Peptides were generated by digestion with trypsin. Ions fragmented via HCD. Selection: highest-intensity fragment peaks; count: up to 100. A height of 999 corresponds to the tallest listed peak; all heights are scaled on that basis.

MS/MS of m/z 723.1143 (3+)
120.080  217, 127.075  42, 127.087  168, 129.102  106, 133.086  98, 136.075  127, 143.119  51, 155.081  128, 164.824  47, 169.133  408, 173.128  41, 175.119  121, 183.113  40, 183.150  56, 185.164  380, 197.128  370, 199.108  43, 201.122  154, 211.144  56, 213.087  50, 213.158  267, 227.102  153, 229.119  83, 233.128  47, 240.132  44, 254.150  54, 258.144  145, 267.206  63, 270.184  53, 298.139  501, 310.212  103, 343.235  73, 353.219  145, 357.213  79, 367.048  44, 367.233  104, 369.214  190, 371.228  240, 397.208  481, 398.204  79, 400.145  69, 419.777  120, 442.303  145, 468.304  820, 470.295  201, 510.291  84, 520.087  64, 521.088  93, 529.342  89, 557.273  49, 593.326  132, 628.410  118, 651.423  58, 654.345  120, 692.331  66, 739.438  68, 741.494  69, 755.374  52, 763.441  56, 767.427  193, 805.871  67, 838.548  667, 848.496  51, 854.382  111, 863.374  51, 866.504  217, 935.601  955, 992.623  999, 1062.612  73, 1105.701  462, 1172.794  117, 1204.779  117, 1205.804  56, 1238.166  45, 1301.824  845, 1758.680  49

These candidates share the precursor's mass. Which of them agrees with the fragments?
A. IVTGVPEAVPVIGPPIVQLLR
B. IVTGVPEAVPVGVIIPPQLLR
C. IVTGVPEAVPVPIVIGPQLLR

The answer is IVTGVPEAVPVIGPPIVQLLR, option A. The matched b and y ions number 19 for A, 12 for B and 12 for C.

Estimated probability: 99%
Peaks accounted for: 127.09 [int GP-CO], 155.08 [int GP], 169.13 [int VP-CO], 173.13 [int VT-CO], 175.12 [y1], 183.11 [int VT-H2O], 183.15 [int PI-CO], 185.16 [a2], 197.13 [int VP], 199.11 [int PE-CO], 201.12 [int VT], 211.14 [int PI], 213.16 [b2], 227.10 [int PE], 240.13 [int VTG-H2O], 254.15 [int GVP], 258.14 [int VTG], 298.14 [int PEA], 310.21 [int PVI], 343.24 [a4], 353.22 [b4-H2O], 357.21 [int VTGV], 367.23 [int AVPV], 371.23 [b4], 397.21 [int VPEA], 419.78 [y7 2+], 442.30 [a5], 468.30 [y8 2+], 470.30 [b5], 529.34 [y4], 593.33 [int PEAVPV], 628.41 [y5], 651.42 [y12 2+], 741.49 [y6], 767.43 [b8], 838.55 [y7], 866.50 [b9], 935.60 [y8], 992.62 [y9], 1062.61 [b11], 1105.70 [y10], 1204.78 [y11], 1301.82 [y12]